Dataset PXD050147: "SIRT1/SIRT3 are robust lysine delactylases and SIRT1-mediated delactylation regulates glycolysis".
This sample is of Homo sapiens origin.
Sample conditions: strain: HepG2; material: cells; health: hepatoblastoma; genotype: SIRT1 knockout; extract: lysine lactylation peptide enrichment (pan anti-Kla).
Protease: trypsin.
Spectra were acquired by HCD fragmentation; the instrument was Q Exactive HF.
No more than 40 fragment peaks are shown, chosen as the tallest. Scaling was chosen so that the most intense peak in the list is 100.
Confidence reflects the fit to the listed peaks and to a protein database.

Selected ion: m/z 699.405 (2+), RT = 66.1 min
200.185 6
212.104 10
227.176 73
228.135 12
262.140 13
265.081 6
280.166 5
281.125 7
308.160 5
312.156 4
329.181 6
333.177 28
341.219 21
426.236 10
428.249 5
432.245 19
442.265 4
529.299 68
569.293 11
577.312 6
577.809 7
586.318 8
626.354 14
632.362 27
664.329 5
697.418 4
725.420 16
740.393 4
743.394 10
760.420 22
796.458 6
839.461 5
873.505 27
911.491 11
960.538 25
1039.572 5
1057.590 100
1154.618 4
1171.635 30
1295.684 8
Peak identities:
- y9, 1057.590
- b2, 227.176
- y9^2, 529.299
- y10, 1171.635
- y3, 333.177
- y5, 632.362
- y7, 873.505
- y8, 960.538
- y6, 760.420
- b3, 341.219
- y4, 432.245
- internal PSLQK[+72.0211]V, 725.420
- b11^2, 626.354
- y2, 262.140
- internal LN, 228.135
- y6-17, 743.394
- internal NP, 212.104
- internal PSLQ, 426.236
- y10^2, 586.318
- y10-17^2, 577.809
- internal QK[+72.0211], 329.181
- y10-18^2, 577.312
- y7-18^2, 428.249
- y9-18, 1039.572
- internal LQK[+72.0211], 442.265
Peptide: LLNPSLQK[+72.0211]VADK
Confidence: 75%
Precursor neutral mass: 1396.795 Da